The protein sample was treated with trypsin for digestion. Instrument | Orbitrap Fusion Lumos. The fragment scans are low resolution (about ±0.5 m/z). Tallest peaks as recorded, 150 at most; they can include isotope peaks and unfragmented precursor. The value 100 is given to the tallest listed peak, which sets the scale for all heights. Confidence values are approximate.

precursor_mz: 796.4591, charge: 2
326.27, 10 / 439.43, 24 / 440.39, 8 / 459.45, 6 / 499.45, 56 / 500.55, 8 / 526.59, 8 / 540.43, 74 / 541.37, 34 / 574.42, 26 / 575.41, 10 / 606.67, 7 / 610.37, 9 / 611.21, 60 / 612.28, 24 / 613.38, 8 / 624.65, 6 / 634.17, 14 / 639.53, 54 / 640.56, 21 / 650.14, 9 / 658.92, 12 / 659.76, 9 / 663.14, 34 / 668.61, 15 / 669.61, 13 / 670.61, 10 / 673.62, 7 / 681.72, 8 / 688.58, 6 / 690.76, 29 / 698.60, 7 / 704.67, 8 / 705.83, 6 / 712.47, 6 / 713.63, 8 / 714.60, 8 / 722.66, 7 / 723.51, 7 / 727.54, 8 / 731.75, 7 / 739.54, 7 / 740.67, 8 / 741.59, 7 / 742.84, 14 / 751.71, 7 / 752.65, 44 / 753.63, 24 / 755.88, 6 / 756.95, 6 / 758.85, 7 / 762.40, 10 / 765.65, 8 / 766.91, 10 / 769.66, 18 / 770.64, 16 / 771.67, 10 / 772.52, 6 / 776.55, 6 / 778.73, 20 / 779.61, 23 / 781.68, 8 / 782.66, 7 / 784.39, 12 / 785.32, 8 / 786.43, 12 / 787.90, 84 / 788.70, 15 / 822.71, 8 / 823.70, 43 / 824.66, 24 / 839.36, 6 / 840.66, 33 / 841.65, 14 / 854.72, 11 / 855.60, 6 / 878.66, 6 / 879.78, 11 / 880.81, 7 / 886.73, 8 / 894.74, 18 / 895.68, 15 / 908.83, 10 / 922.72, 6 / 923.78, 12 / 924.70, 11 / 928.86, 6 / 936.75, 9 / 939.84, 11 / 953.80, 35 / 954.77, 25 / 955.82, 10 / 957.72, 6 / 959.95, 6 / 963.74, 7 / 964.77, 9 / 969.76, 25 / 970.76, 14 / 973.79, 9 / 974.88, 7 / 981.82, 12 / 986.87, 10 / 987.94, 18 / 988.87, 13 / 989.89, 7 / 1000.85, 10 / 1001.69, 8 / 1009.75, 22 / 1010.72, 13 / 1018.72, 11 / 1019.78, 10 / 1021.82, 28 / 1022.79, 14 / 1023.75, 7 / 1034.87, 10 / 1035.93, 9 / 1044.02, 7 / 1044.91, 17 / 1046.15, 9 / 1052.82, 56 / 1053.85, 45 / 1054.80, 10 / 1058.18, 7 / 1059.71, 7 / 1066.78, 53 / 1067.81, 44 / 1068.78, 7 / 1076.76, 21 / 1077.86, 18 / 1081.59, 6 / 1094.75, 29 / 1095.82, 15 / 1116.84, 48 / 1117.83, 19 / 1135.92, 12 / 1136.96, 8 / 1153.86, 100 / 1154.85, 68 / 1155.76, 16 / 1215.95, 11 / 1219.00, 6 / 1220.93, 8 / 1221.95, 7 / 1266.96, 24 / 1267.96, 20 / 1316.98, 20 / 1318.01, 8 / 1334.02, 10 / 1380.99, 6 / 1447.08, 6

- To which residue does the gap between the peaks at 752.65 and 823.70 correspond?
  It works out to 71.05, which fits alanine (A) (residue mass 71.04).

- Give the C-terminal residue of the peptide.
  R, arginine.

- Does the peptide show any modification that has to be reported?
  No modifications to list.

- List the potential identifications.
  VLLLSGDAALVTYTR (confident, 99%)

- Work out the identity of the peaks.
  1153.86: y(11) or b(12)
787.90: precursor-18^2
540.43: y(4)
1052.82: b(11)
639.53: y(5)
1066.78: y(10)
1053.85: b(11) iso1
752.65: y(6)
1067.81: y(10) iso1
823.70: y(7)
953.80: b(10)
541.37: y(4) iso1
840.66: b(9)
690.76: y(13)^2
954.77: b(10) iso1
753.63: y(6) iso1
439.43: y(3) or b(4)
1266.96: y(12)
824.66: y(7) iso1
1009.75: y(9)
640.56: y(5) iso1
1267.96: y(12) iso1
1316.98: b(13)
769.66: b(8)
894.74: y(8)
841.65: b(9) iso1
634.17: y(12)^2
1010.72: y(9) iso1
1034.87: b(11)-18
822.71: b(9)-18
526.59: b(5)
1318.01: b(13) iso1
698.60: b(7)
751.71: b(8)-18

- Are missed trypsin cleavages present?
  No.

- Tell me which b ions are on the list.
  b5, b7, b8, b9, b10, b11 and b13.

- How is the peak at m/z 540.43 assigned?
  Peak m/z 540.43 -> y(4): the last 4 residues (TYTR), charge 1+.